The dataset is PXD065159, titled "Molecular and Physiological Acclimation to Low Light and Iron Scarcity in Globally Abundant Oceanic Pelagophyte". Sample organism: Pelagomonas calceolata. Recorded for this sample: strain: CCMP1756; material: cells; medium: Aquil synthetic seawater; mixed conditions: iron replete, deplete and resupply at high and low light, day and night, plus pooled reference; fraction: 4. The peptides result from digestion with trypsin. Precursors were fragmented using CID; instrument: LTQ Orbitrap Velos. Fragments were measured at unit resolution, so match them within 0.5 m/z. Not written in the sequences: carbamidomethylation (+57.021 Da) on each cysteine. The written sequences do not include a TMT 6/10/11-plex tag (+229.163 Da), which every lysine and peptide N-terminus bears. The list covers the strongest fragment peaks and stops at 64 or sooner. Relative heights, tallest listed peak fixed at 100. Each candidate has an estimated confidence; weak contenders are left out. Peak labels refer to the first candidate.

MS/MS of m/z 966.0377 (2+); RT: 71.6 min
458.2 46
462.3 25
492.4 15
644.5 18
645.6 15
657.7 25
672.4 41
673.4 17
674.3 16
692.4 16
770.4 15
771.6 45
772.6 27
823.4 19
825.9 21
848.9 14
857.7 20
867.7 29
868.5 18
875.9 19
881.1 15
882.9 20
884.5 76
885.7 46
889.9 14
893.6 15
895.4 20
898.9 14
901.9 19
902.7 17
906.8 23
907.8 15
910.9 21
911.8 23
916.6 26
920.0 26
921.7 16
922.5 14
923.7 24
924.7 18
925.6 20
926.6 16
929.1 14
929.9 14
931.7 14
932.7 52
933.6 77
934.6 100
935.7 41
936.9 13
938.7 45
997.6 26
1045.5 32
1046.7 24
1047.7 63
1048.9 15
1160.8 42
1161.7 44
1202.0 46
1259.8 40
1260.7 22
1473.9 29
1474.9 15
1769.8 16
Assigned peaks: 934.6: b6 | 884.5: y8 | 1047.7: b7 | 458.2: b2 | 885.7: y8 13C | 771.6: b5 | 1160.8: y10 | 672.4: b4 | 935.7: b6 13C | 1259.8: y11 | 1473.9: y13 | 772.6: b5 13C | 916.6: b6-H2O | 997.6: y9 | 462.3: y4 | 1260.7: y11 13C | 644.5: a4 | 673.4: b4 13C | 1474.9: y13 13C | 770.4: y7-NH3
Peptide candidates:
#1 LDTLVYIPLPDEASR	0.99
Modified residues: only the fixed ones
Calculated mass: 1930.0614 Da
Error: -0.3 ppm
Intensity explained: 44%
Bonds covered: 6 of 14
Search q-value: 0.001
Species: Pelagomonas calceolata
Residues whose order the peaks leave open: L1-D2, T3-L4, P8-D11, E12-R15